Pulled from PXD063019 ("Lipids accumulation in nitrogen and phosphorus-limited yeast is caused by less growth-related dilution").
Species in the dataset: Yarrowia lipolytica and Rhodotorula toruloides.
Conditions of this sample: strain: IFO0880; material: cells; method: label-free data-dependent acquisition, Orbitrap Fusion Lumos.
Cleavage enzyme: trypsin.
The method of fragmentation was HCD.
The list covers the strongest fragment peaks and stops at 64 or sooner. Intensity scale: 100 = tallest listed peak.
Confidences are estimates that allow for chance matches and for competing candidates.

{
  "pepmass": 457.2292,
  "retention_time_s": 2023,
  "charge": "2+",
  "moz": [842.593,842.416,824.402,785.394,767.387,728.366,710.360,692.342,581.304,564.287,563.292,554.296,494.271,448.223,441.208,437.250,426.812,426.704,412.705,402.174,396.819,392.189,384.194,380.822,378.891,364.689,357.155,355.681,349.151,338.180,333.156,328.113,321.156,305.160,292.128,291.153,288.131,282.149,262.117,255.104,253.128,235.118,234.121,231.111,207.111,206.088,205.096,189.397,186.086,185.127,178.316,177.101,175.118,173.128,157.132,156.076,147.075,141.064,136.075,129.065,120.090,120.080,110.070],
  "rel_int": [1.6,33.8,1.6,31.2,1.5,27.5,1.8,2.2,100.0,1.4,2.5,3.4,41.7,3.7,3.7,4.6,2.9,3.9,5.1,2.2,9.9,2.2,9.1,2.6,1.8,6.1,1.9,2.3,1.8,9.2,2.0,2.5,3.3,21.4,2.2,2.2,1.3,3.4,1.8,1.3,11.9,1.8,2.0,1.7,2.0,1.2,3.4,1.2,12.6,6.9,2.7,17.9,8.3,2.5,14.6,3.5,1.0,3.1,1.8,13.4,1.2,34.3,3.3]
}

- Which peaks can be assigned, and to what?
  175.118 = y1, 338.180 = y2, 437.250 = y3, 494.271 = y4, 581.304 = y5, 291.153 = y5++, 728.366 = y6, 364.689 = y6++, 785.394 = y7, 842.416 = y8, 129.065 = b2, 186.086 = b3, 333.156 = b4, 321.156 = y2-NH3, 563.292 = y5-H2O, 564.287 = y5-NH3, 282.149 = y5-H2O++, 710.360 = y6-H2O, 355.681 = y6-H2O++, 767.387 = y7-H2O, 384.194 = y7-H2O++, 824.402 = y8-H2O, 412.705 = y8-H2O++, 402.174 = b5-H2O, 305.160 = a4, 448.223 = precursor-H2O++, 177.101 = internal GF-CO, 205.096 = internal GF, 262.117 = internal GGF, 292.128 = internal GFS, 349.151 = internal GGFS, 120.080 = immonium F, 136.075 = immonium Y

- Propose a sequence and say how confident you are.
  AGGFSGVYR
P(correct): 99%

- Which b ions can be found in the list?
  b2, b3 and b4.

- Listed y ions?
  y1, y2, y3, y4, y5, y6, y7 and y8.

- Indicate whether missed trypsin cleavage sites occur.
  None.